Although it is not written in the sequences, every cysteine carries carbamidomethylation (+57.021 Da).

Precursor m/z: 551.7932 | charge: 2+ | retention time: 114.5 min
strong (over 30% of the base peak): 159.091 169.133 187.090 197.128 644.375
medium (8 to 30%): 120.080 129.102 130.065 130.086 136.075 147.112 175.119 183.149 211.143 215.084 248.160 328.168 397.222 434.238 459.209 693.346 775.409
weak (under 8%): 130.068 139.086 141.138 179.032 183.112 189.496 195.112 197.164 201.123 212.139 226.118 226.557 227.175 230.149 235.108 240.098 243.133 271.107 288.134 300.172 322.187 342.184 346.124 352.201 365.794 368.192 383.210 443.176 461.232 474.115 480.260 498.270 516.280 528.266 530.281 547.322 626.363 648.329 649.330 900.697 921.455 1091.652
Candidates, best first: {"[+26.0157]-LGMMPLWTK": 0.90}
Modifications: an acetaldehyde adduct on the N-terminus | Mass error: +0.3 ppm | Matched intensity: 64% | Cleavages seen: 7 of 8
Fragment assignments: 147.112 y1, 248.160 y2, 434.238 y3, 547.322 y4, 644.375 y5, 775.409 y6, 197.128 b2, 328.168 b3, 459.209 b4, 129.102 y1-H2O, 130.086 y1-NH3, 230.149 y2-H2O, 626.363 y5-H2O, 169.133 a2, 300.172 a3, 183.149 internal PL-CO, 211.143 internal PL, 288.134 internal WT, 342.184 internal MPL, 397.222 internal PLW, 498.270 internal PLWT, 528.266 internal MPLW, 159.091 W immonium

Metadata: The sample comes from Homo sapiens. The study characterises S656, a molecular glue degrader that drives CRL4-dependent degradation of cyclin K, found in a phenotypic screen of primary acute myeloid leukemia specimens. Whole-proteome mass spectrometry compared OCI-AML5 cells treated for 5 hours with 8 µM S656 or DMSO vehicle in biological triplicate. Sample conditions: strain: OCI-AML5; material: cells. The proteins had been digested by trypsin. Setup: Q Exactive HF, HCD.